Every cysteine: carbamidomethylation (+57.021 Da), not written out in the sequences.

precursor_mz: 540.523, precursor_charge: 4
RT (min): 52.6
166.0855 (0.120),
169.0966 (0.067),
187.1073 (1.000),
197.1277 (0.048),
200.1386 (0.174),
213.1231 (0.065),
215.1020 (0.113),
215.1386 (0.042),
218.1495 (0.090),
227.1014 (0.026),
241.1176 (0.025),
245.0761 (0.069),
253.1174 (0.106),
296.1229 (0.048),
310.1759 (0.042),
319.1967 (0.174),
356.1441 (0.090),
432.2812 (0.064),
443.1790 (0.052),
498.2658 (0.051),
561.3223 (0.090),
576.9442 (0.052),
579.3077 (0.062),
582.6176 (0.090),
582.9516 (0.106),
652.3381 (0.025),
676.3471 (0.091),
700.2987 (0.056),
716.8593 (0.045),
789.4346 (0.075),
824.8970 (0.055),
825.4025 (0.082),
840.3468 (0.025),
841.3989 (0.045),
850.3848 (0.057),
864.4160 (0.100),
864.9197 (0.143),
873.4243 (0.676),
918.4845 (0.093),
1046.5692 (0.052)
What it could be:
1. DVAKPSEEEQKELDEITAK [0.99]
Share of listed intensity explained: 73% | Bonds covered: 12 of 18 | Protein's organism: Homo sapiens | Precursor neutral mass: 2158.063 Da | Order not shown by the fragments: D1-V2, A3-K4, S6-E7, E9-Q10, K11-E12, A18-K19
Peak labels: 218.1495: y2, 319.1967: y3, 432.2812: y4, 561.3223: y5, 676.3471: y6, 789.4346: y7, 1046.5692: y9, 652.3381: y11 2+, 716.8593: y12 2+, 824.8970: y14 2+, 873.4243: y15 2+, 582.6176: y15 3+, 215.1020: b2, 200.1386: y2-H2O, 579.3077: y10-NH3 2+, 187.1073: a2, 197.1277: int. IT-H2O, 215.1386: int. IT, 245.0761: int. DE, 443.1790: int. PSEE, 582.9516: y15 3+ isotope, 825.4025: y14 2+ isotope

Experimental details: This sample is of Homo sapiens origin. Experimental condition: strain: K562; treatment: none (nuclear proteome); extract: nuclear extract, FASP digest; method: label-free, SAX fractionation; fraction: SAX pH 3. Protein cleavage by trypsin. The spectra were recorded with HCD fragmentation.